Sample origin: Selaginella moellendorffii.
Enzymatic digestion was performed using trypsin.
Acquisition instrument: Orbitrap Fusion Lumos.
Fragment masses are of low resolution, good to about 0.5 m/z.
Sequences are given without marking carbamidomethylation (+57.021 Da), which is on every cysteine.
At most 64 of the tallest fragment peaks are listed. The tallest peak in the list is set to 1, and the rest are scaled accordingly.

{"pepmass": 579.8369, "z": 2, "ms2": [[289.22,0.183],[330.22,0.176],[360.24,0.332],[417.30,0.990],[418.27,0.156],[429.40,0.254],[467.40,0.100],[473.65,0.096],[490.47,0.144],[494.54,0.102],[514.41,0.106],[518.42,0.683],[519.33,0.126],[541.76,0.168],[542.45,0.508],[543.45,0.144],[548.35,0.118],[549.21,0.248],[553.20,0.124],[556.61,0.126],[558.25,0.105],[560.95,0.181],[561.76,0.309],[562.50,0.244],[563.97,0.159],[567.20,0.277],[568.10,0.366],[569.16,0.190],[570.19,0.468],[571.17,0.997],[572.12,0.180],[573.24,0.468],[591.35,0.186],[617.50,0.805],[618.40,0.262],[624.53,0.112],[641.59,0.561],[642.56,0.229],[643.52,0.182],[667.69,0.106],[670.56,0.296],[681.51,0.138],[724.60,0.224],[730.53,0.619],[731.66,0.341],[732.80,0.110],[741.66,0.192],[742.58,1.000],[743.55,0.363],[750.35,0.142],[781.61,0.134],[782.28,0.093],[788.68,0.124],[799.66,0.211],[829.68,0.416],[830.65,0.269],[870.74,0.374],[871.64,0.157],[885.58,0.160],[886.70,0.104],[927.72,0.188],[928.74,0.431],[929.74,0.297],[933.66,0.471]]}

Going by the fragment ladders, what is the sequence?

The precursor ion at m/z 579.8369 carries charge 2+, so its neutral mass is 1157.659 Da.

y ladder, read from the C-terminal end, beginning with water plus a proton (19.018):
y ion 289.22: +270.20 = possibly N + R (order not shown)
y ion 360.24: +71.02 = A
y ion 417.30: +57.06 = G
y ion 518.42: +101.12 = T
y ion 617.50: +99.08 = V
y ion 730.53: +113.03 = L/I
y ion 829.68: +99.15 = V
y ion 928.74: +99.06 = V
MH+ exceeds the last y ion by 229.93, corresponding to possibly D + D, or E + T, or M + V (order not shown)

b ions, from the N-terminus, starting at a proton (1.007):
b ion 330.22: +329.21 = a gap that this step does not resolve
b ion 429.40: +99.18 = V
b ion 542.45: +113.05 = L/I
b ion 641.59: +99.14 = V
b ion 742.58: +100.99 = T
b ion 799.66: +57.08 = G
b ion 870.74: +71.08 = A
b ion 927.72: +56.98 = G
Gap from the last b ion to MH+ - H2O: 212.94 = possibly G + R, or N + V (order not shown)

From these steps alone: (229.93 Da)VVLVTGAG(212.94 Da). Leu and Ile weigh the same, so both are written L.

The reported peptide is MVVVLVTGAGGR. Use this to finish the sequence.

229.93 = MV (calculated 230.109)
212.94 = GR (calculated 213.123)
The peptide's calculated mass is 1157.659 Da.

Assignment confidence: confident
Annotation: 289.22 y3 | 330.22 b3 | 360.24 y4 | 417.30 y5 | 418.27 y5 13C | 429.40 b4 | 514.41 y11^2 or a5 | 518.42 y6 | 519.33 y6 13C | 542.45 b5 | 543.45 b5 13C | 571.17 p-18^2 | 617.50 y7 | 618.40 y7 13C | 641.59 b6 | 642.56 b6 13C | 724.60 b7-18 | 730.53 y8 | 731.66 y8 13C | 742.58 b7 | 743.55 b7 13C | 781.61 b8-18 | 799.66 b8 | 829.68 y9 | 830.65 y9 13C | 870.74 b9 | 871.64 b9 13C | 927.72 b10 | 928.74 y10 | 929.74 y10 13C